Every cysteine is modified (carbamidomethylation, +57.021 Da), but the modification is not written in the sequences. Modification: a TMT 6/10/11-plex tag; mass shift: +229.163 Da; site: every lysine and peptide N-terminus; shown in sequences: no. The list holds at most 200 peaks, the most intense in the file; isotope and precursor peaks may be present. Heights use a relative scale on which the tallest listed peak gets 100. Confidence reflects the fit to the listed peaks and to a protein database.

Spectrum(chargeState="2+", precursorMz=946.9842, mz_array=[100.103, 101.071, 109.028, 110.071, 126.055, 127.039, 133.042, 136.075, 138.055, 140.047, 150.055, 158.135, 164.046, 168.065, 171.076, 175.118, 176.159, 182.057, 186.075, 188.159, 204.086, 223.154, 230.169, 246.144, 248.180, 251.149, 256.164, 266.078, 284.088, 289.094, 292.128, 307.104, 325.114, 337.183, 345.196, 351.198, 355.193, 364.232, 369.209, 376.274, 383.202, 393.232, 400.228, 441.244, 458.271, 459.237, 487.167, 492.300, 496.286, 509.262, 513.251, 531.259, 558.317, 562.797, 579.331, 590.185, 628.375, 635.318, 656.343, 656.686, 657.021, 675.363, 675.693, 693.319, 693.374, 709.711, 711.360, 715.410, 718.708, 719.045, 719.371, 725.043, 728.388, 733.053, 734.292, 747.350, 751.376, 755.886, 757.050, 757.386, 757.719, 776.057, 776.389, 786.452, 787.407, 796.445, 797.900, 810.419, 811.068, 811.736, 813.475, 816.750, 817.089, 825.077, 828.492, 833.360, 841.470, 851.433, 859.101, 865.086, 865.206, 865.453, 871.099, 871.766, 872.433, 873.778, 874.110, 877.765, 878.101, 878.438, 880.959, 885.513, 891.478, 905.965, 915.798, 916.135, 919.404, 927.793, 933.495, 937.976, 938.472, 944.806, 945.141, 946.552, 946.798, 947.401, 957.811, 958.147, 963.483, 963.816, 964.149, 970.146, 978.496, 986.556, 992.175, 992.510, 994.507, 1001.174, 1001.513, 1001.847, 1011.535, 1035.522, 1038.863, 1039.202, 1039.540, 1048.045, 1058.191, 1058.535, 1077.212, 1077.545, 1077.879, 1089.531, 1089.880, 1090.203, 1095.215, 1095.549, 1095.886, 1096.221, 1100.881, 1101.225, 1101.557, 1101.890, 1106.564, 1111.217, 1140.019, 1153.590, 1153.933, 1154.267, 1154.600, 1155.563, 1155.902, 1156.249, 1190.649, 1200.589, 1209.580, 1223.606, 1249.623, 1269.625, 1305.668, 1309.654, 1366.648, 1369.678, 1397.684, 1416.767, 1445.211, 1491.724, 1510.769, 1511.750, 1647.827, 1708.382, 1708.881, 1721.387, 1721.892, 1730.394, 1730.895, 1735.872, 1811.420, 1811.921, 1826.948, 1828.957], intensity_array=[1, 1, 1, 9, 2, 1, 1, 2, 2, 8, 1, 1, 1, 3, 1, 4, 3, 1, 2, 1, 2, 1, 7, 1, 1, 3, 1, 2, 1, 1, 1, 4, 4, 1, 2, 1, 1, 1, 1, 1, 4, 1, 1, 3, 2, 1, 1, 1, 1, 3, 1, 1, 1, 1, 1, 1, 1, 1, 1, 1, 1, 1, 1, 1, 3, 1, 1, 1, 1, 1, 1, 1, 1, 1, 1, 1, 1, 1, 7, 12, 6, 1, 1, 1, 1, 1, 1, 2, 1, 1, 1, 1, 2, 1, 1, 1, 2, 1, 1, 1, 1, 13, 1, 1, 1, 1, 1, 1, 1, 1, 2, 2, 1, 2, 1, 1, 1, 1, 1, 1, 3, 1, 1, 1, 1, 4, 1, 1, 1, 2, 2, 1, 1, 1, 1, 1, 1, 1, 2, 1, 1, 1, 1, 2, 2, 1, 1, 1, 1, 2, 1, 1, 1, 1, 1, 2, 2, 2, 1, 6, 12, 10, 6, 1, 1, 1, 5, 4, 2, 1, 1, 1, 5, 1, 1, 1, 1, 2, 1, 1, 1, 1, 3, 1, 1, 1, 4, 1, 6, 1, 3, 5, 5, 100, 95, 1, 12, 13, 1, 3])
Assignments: 101.071 is Imm-Q | 110.071 is Imm-H | 136.075 is Imm-Y | 230.169 is cleaved tag | 246.144 is y2 | 383.202 is y3 | 393.232 is b1 | 492.300 is b2 | 496.286 is y4 | 579.331 is b3 | 675.363 is b4-H2O | 693.374 is b4 | 787.407 is y6 | 880.959 is b14²⁺ | 891.478 is b6 | 937.976 is p-H2O²⁺ | 938.472 is p-NH3²⁺ | 1035.522 is b8 | 1089.531 is b9-NH3 | 1106.564 is b9 | 1200.589 is y11 | 1269.625 is b10 | 1397.684 is b11 | 1510.769 is b12 | 1647.827 is b13
Best match: YVSNPTSGAYQLHLN
Confidence in the match: high, 85%
Other candidates: something unlisted [very low, 15%]
Formula: C82[13C]4H130N21[15N]O26
Protein match: Uncharacterized protein (NEMVEDRAFT_v1g241557, A7RYG4)
Protein positions: 68-82
Species: Nematostella vectensis
Peptide ends: one end was not made by the enzyme

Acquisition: The sample was taken from Nematostella vectensis. The sample: material: decellularized mesoglea (extracellular matrix). For digestion, trypsin was used. The instrument was Q Exactive.